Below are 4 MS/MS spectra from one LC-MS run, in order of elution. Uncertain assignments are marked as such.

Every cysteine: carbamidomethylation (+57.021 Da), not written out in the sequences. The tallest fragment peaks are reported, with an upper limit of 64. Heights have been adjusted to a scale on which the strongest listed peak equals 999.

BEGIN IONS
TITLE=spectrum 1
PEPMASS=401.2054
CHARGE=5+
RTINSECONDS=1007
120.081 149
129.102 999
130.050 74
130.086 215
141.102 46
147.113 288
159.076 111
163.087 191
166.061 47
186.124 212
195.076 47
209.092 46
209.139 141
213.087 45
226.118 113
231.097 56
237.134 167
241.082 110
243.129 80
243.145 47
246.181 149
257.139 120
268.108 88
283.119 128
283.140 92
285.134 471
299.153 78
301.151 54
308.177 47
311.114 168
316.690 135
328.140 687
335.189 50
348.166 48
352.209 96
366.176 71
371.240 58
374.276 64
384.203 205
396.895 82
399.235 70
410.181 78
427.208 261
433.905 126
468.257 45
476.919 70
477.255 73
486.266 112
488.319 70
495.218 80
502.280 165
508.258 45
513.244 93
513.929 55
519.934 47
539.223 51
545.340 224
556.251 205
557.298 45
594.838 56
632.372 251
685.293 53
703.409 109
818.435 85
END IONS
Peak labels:
ion	m/z
y1	147.113
y2	246.181
y3	374.276
y4	488.319
y5	545.340
y6	632.372
y6++	316.690
y7	703.409
y7++	352.209
y8	818.435
y10++	502.280
y10+++	335.189
y12++	594.838
y12+++	396.895
b2	328.140
b3	427.208
b4	556.251
b5	685.293
y1-H2O	129.102
y1-NH3	130.086
y6-NH3++	308.177
a1	163.087
internal-AS	159.076
internal-GK	186.124
internal-HV-CO	209.139
internal-HV	237.134
internal-NK	243.145
internal-GKD	301.151
internal-HVE-H2O	348.166
internal-HVE	366.176
internal-GKGK	371.240
internal-GNKV	399.235
internal-HVEE	495.218
imm F	120.081
Peptide candidates:
#1 (carb)-FHVEEEGKGKDASGNKVK, probability 0.99
Monoisotopic mass: 2000.9916 Da
Bonds covered: 14 of 17
Taxon: Homo sapiens
Order taken from the database: F1-H2, G7-K8, G9-K10

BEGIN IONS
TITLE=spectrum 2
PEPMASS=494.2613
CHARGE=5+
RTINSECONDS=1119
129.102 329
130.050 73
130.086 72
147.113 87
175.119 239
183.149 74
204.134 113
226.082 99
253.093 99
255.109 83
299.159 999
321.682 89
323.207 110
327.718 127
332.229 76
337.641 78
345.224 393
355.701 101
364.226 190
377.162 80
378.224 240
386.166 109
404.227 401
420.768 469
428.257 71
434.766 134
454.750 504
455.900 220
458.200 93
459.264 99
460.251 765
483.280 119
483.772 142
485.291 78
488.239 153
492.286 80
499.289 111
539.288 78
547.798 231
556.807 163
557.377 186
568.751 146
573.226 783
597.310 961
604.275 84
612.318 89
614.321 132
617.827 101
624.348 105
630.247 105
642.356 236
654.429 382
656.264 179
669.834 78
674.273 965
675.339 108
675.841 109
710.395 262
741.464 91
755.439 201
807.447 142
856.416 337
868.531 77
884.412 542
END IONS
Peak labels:
ion	m/z
y1	147.113
y2	204.134
y3	332.229
y5	557.377
y6	654.429
y6++	327.718
y7	741.464
y8++	428.257
y9++	492.286
y10++	556.807
y11++	614.321
b5	642.356
b5++	321.682
b6	755.439
b6++	378.224
b7	868.531
b7++	434.766
b8++	499.289
y1-H2O	129.102
y1-NH3	130.086
y9-H2O++	483.280
y9-NH3++	483.772
b5-H2O	624.348
b9-NH3++	547.798
b10-NH3++	612.318
b11-NH3++	669.834
internal-PPK	323.207
Peptide candidates:
#1 RLKEDILENEDEQNSPPKKGK, probability 0.99
Monoisotopic mass: 2466.2714 Da
Bonds covered: 14 of 20
Taxon: Homo sapiens
Order taken from the database: R1-D5, N9-E10, P17-K18
Probable second peptide in the scan: DREGDTPLHDAVR/3 at m/z 494.24, with y1 175.119, y3 345.224, b4 458.200, y4 460.251, b5 573.226, y5 597.310, b6 674.273, y6 710.395, y7 807.447, b8 884.412

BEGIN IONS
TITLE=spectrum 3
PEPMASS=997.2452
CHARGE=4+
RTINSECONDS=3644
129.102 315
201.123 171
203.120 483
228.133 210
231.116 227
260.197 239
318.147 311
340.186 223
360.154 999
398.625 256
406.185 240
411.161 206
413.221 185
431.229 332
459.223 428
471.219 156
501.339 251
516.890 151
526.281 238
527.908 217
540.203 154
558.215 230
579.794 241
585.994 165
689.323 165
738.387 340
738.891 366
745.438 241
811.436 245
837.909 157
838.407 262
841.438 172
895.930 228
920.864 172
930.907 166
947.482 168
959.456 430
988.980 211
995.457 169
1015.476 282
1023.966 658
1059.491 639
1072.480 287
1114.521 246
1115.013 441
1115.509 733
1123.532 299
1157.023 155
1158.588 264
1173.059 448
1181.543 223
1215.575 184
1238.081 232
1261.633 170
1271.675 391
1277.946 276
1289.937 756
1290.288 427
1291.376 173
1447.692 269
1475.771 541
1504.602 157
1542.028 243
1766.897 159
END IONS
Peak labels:
ion	m/z
y2	260.197
y4	501.339
y10	1261.633
y12	1447.692
y14++	837.909
y16++	959.456
y17++	1023.966
y18++	1059.491
y19++	1123.532
y20++	1173.059
b2	231.116
b3	318.147
b4	431.229
b10	1158.588
b10++	579.794
b11	1271.675
y1-H2O	129.102
y17-NH3++	1015.476
y19-H2O++	1114.521
y19-NH3++	1115.013
b4-H2O	413.221
a2	203.120
internal-NDLQ	471.219
y14++ M+1	838.407
y19-NH3++ M+1	1115.509
Peptide candidates:
#1 MVSLLQEKNDLQLQVQAEQDNLADAEERCDQLIK as its M+1 isotope, probability 0.80

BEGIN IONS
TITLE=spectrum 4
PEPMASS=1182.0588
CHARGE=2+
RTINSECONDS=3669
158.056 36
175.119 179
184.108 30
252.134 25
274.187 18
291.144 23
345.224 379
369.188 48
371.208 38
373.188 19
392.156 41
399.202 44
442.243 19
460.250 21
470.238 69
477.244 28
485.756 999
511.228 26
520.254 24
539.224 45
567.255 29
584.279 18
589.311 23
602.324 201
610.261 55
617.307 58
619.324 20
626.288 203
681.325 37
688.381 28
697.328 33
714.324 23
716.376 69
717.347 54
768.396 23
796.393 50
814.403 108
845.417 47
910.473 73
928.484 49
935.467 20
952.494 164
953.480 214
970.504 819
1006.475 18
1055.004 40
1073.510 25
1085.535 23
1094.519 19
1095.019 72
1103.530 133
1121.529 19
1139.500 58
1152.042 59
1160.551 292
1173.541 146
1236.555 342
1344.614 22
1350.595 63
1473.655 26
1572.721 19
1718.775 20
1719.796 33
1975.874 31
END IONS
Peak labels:
ion	m/z
y1	175.119
y2	274.187
y3	345.224
y4	460.250
y6	602.324
y7	717.347
y9	970.504
y10	1085.535
y12++	681.325
y18++	1006.475
y19++	1055.004
y20++	1103.530
b1	158.056
y4-H2O	442.243
y9-H2O	952.494
y9-NH3	953.480
y12-NH3	1344.614
y14-NH3	1572.721
y15-NH3	1719.796
y20-H2O++	1094.519
b4-NH3	392.156
b5-NH3	539.224
b6-NH3	610.261
prec-NH3++	1173.541
internal-PPG	252.134
internal-DPR	369.188
internal-PGFA	373.188
internal-PPGF	399.202
internal-PPGFA	470.238
internal-PGFAF	520.254
internal-PPGFAF	617.307
internal-PGFAFV	619.324
internal-PRDAAD	626.288
Peptide candidates:
#1 (carb)-NPPGFAFVEFEDPRDAADAVR, probability 0.99
Monoisotopic mass: 2362.0978 Da
Bonds covered: 12 of 20
Taxon: Homo sapiens
Order taken from the database: G4-E9, F10-E11, P13-R14

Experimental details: Organism: Homo sapiens. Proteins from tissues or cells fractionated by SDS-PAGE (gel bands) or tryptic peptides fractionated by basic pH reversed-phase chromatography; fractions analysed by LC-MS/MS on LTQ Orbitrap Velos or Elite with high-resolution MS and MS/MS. Conditions of this sample: clinical group: histologically normal; time: fetal; material: heart; extract: basic reversed-phase peptide fractionation; method: basic reversed-phase fractionation, LTQ Orbitrap Elite; fraction: 02. The proteins underwent trypsin digestion. Fragmented by HCD.